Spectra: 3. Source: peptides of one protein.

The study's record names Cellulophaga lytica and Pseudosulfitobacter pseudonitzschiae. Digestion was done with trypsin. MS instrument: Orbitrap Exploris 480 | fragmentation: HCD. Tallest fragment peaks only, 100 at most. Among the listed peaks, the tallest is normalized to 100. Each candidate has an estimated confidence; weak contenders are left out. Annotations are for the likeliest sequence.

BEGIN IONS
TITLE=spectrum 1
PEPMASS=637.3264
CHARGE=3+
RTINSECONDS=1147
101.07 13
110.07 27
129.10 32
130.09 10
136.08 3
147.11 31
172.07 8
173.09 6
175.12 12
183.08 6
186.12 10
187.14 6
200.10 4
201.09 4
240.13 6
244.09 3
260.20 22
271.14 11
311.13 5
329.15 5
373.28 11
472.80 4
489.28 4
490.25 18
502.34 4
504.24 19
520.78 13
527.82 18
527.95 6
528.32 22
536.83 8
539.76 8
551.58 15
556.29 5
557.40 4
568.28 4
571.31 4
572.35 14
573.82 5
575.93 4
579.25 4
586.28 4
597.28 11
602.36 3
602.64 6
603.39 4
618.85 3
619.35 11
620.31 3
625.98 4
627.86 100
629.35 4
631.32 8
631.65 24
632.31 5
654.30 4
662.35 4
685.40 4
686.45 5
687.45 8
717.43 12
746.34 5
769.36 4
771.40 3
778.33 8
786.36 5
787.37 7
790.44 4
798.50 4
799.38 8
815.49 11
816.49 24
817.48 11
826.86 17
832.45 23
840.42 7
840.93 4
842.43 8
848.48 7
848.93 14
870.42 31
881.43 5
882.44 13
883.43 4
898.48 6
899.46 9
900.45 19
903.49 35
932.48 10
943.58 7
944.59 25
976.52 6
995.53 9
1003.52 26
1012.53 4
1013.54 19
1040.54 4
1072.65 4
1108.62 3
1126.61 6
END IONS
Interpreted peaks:
- y1 +R, 175.12
- y4 +TII, 502.34
- y5 +T, 603.39
- y6 +N, 717.43
- y7 +D, 832.45
- y8 +A, 903.49
- y9 +H, 1040.54
- y9^2+, 520.78
- y10^2+ +A, 556.29
- y11^2+ +Q, 620.31
- y13^3+ +RW, 527.95
- y14^2+ +D, 848.93
- y15^2+ +V, 898.48
- b3 +NVD, 329.15
- b6 +RWQ, 799.38
- b7 +A, 870.42
- b8^2+ +H, 504.24
- b9^2+ +A, 539.76
- b10^2+ +D, 597.28
- b11^2+ +N, 654.30
- y14-17^2+, 840.42
- b3-18, 311.13
- b13-18^2+, 746.34
- a2, 186.12
- a7, 842.43
- precursor-18^3+, 631.32
- precursor-17^3+, 631.65
- Imm-Q, 101.07
- Imm-H, 110.07
Matches: {"NVDRWQAHADNTTIIR": "99%"}
Probably mixed in: EAQKEEAILLK (2+, m/z 636.37): y1 147.11, b2 201.09, y2 260.20, y3 373.28, y5 557.40, b5 586.28, y6 686.45, b7 786.36, y7 815.49, y8 943.58, b9 1012.53

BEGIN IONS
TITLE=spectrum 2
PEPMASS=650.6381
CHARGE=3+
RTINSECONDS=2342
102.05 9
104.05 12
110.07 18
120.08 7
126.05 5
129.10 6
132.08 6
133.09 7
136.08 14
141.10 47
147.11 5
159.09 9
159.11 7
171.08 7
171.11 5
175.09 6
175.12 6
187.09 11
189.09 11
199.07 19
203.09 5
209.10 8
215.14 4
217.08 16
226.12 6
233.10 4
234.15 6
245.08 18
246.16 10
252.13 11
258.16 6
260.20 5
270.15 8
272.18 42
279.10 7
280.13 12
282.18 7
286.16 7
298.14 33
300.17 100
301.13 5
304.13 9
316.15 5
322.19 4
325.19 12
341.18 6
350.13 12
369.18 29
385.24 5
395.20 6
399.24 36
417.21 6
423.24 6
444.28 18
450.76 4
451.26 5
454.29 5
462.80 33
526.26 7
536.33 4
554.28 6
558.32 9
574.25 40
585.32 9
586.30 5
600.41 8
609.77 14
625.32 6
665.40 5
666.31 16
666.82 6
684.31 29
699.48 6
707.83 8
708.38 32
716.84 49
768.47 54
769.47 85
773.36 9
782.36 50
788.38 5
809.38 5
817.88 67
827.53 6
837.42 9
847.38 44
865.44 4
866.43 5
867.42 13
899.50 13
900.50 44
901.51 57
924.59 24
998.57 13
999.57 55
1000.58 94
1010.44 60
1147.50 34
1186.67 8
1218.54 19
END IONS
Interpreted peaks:
- y1 +R, 175.12
- y3 +YG, 395.20
- y6 +GTM, 684.31
- y7 +Y, 847.38
- y8 +Y, 1010.44
- y9 +H, 1147.50
- y9^2+, 574.25
- y10 +A, 1218.54
- y10^2+, 609.77
- y12^2+ +TL, 716.84
- y13^2+ +M, 782.36
- y14^2+ +A, 817.88
- y15^2+ +V, 867.42
- b2 +ES, 217.08
- b3 +V, 316.15
- y12-18^2+, 707.83
- y13-18^2+, 773.36
- b2-18, 199.07
- b3-18, 298.14
- b4-18, 369.18
- a1, 102.05
- a2, 189.09
- int(AMT), 304.13
- int(LAH), 322.19
- int(TLAH), 423.24
- Imm-M, 104.05
- Imm-H, 110.07
- Imm-Y, 136.08
Matches: {"ESVAMTLAHYYGTMYGR": "99%"}

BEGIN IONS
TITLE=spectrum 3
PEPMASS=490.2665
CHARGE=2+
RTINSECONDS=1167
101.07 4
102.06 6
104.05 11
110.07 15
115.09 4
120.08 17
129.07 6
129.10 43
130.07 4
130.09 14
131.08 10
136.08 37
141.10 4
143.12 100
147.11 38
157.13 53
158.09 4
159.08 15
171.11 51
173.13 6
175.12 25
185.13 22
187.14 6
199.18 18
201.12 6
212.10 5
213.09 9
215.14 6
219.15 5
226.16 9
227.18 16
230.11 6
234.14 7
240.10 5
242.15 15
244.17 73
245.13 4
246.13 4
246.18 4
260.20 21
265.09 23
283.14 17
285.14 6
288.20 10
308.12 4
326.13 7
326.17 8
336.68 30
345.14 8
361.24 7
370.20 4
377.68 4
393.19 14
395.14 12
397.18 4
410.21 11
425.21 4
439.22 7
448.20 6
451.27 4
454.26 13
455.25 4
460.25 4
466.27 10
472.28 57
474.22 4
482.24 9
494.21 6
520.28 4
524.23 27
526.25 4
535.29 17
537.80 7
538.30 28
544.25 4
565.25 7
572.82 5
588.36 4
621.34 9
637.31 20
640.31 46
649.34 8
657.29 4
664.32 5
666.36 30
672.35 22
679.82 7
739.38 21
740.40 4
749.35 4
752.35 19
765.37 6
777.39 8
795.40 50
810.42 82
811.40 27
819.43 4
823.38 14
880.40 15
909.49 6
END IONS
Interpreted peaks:
- y1 +R, 175.12
- y2 +I, 288.20
- y3 +Y, 451.27
- y4 +S, 538.30
- y5 +Q, 666.36
- y6 +E, 795.40
- b2 +AL, 185.13
- y1-17, 158.09
- y4-18, 520.28
- y5-17, 649.34
- y6-18, 777.39
- b4-17, 425.21
- a2, 157.13
- Imm-Q, 101.07
- Imm-E, 102.06
- Imm-Y, 136.08
Matches: {"ALEQSYIR": "99%"}

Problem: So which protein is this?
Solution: Glutaryl-7-aminocephalosporanic-acid acylase (Celly_0876, F0RD21, Cellulophaga lytica).

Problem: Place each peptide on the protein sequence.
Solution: NVDRWQAHADNTTIIR (26-41), ALEQSYIR (350-357), ESVAMTLAHYYGTMYGR (540-556).

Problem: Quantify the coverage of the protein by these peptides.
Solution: A total of 41 of 727 residues (6%).